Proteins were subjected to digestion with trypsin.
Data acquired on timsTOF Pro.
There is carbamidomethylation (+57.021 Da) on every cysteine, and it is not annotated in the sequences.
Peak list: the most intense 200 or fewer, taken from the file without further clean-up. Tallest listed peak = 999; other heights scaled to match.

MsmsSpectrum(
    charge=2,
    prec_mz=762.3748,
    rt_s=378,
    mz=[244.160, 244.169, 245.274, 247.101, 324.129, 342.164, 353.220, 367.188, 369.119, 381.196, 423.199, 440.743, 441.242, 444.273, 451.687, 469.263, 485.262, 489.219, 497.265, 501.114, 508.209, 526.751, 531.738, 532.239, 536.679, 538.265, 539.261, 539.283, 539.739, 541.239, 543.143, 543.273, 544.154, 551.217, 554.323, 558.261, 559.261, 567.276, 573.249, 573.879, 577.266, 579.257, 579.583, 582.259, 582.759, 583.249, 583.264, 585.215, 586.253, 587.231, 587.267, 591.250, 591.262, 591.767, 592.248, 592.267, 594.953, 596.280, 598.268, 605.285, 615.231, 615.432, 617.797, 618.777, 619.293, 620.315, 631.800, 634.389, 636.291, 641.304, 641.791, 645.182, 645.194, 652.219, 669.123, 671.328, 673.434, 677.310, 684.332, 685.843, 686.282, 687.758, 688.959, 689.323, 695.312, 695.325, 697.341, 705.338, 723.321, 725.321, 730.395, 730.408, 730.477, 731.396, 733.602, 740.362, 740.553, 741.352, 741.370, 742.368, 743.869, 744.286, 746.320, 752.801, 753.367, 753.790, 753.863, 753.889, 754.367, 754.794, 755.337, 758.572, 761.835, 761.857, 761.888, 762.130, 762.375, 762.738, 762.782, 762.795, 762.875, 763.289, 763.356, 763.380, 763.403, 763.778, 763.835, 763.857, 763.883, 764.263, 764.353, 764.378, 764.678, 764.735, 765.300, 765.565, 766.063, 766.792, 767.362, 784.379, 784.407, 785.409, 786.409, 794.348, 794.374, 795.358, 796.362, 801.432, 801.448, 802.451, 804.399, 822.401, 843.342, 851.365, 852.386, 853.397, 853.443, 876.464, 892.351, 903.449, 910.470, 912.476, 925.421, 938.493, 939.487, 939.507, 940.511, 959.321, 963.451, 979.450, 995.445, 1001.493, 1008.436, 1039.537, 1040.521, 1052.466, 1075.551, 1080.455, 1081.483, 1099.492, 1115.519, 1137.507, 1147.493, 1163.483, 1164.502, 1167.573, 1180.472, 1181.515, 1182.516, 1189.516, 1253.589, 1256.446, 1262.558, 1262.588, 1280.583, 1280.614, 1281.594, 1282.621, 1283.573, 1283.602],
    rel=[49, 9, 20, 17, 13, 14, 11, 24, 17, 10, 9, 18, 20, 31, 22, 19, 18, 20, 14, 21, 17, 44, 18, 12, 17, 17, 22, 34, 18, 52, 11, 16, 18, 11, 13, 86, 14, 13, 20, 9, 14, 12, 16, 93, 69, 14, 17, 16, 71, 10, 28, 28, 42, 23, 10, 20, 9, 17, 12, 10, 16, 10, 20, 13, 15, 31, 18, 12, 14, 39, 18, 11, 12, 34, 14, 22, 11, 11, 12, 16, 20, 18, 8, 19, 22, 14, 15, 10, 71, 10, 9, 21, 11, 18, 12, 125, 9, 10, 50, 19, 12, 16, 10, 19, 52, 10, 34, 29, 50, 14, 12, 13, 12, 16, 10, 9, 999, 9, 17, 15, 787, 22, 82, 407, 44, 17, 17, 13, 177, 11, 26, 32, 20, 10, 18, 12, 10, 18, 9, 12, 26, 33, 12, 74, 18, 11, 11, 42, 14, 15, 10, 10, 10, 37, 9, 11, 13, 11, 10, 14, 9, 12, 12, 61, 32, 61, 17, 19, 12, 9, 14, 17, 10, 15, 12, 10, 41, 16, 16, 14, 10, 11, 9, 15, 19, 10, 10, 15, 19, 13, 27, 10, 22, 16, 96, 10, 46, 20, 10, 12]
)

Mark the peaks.
244.160 [y2] | 444.273 [y4] | 730.408 [y7] | 801.448 [y8] | 938.493 [y9] | 1075.551 [y10] | 684.332 [y12^2+] | 586.253 [b5] | 723.321 [b6] | 794.348 [b7] | 851.365 [b8] | 1080.455 [b10] | 1181.515 [b11] | 591.262 [b11^2+] | 1280.583 [b12] | 689.323 [b13^2+] | 554.323 [y5-H2O] | 784.407 [y8-NH3] | 531.738 [b10-H2O^2+] | 1164.502 [b11-NH3] | 582.259 [b11-H2O^2+] | 1262.588 [b12-H2O] | 631.800 [b12-H2O^2+] | 558.261 [a5] | 695.312 [a6] | 753.367 [prec-H2O^2+] | 762.375 [prec^2+] | 532.239 [b10-H2O^2+ isotope] | 559.261 [a5 isotope] | 582.759 [b11-H2O^2+ isotope] | 583.264 [b11-H2O^2+ 2nd isotope] | 591.767 [b11^2+ isotope] | 592.267 [b11^2+ 2nd isotope] | 753.863 [prec-H2O^2+ isotope] | 754.367 [prec-H2O^2+ 2nd isotope] | 1182.516 [b11 isotope] | 1281.594 [b12 isotope]

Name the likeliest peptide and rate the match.
GVEYHHAGTQTVPK (99%)

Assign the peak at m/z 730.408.
Peak m/z 730.408 -> y7: the last 7 residues (GTQTVPK), charge 1+.

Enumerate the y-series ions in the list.
y2, y4, y7, y8, y9, y10 and y12.

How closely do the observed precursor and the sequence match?
The theoretical value, m/z 762.3837, yields a relative error of -11.7 ppm.

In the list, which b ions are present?
b5, b6, b7, b8, b10, b11, b12 and b13.